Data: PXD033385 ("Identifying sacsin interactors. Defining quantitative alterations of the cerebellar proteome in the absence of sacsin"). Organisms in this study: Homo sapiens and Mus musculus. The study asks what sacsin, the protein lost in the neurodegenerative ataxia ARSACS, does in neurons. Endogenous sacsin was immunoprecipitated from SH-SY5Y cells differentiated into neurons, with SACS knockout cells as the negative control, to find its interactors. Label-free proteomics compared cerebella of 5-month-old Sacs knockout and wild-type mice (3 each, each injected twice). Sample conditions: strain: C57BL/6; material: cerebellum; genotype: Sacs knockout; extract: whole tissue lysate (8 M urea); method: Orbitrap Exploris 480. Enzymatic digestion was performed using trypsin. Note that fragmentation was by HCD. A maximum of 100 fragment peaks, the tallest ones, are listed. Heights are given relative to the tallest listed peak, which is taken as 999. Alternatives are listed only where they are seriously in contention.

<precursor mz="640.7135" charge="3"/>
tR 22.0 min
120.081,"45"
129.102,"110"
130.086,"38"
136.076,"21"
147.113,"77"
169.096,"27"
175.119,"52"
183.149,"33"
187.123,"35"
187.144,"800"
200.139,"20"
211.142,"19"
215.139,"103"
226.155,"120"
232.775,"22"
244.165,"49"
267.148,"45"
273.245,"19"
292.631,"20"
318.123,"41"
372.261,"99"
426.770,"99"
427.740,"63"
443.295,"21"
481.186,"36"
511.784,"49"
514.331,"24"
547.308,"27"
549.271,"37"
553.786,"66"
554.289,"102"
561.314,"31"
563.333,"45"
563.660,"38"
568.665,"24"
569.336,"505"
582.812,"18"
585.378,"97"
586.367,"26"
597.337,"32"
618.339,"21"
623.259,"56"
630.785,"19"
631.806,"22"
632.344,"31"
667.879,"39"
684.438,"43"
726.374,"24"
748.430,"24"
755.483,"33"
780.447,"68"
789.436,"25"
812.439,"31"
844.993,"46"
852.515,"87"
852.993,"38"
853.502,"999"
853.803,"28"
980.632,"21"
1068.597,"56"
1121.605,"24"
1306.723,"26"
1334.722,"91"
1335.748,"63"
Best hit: TIPITREEKPAVAAAPKK (fairly confident)
Modified residues: none
Molecular formula: C86H150N24O25
Intensity explained: 71%
Bond coverage: 11 of 17
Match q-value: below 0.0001
Protein match: Alpha-crystallin B chain (Cryab, P23927)
Protein positions: 158-175
Observed mass: 1919.119 Da
Order not fixed by the main ion series: T1-I2, P3-I4, T5-E8, P16-K17
Matched peaks: 129.102 y1-H2O, 130.086 y1-NH3, 147.113 y1, 169.096 PA internal, 183.149 IP-CO internal, 187.144 a2, 211.142 IP internal, 215.139 b2, 226.155 KP internal, 372.261 y3, 426.770 y9++, 443.295 y4, 514.331 y5, 569.336 y16+++, 585.378 y6, 597.337 PITRE internal, 684.438 y7, 726.374 PITREE internal, 748.430 y14++, 755.483 y8, 844.993 y16-NH3++, 852.515 y9, 853.502 y16++, 980.632 y10, 1068.597 b9, 1335.748 b12